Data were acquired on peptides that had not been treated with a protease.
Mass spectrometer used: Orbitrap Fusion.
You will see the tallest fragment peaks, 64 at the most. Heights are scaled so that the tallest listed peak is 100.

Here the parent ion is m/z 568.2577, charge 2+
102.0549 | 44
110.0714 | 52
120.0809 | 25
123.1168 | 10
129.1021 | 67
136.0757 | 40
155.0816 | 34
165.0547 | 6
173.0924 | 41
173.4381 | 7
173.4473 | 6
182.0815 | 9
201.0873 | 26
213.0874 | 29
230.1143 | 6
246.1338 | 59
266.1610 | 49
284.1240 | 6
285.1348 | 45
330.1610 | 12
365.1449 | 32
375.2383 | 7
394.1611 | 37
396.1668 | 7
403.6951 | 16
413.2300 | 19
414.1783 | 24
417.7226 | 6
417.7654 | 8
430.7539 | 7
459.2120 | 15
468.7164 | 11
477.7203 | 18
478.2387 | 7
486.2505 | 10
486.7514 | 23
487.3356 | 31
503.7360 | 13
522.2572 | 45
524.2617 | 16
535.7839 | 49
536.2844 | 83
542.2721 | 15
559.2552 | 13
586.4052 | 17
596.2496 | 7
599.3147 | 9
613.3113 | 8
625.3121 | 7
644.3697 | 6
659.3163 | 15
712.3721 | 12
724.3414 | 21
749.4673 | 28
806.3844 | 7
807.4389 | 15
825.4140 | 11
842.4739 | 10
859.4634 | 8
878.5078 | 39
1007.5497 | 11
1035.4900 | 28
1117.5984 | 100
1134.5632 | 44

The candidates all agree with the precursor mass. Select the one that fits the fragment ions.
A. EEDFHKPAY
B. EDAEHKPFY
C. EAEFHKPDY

C, that is, EAEFHKPDY. Looking at matched b and y ions, we get 3 for A, 3 for B and 10 for C.

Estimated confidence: 0.99
Annotation:
| m/z | ion |
|---|---|
| 102.0549 | a1 |
| 110.0714 | immonium H |
| 120.0809 | immonium F |
| 136.0757 | immonium Y |
| 173.0924 | a2 |
| 182.0815 | y1 |
| 201.0873 | b2 |
| 330.1610 | y5²⁺ |
| 394.1611 | y3 |
| 396.1668 | internal EFH-H2O |
| 403.6951 | y6²⁺ |
| 413.2300 | internal FHK |
| 414.1783 | internal EFH |
| 459.2120 | y7-H2O²⁺ |
| 468.7164 | b8-H2O²⁺ |
| 477.7203 | b8²⁺ |
| 478.2387 | internal HKPD |
| 503.7360 | y8²⁺ |
| 522.2572 | y4 |
| 542.2721 | internal EFHK |
| 559.2552 | prec-H2O²⁺ |
| 596.2496 | b5-H2O |
| 659.3163 | y5 |
| 724.3414 | b6-H2O |
| 806.3844 | y6 |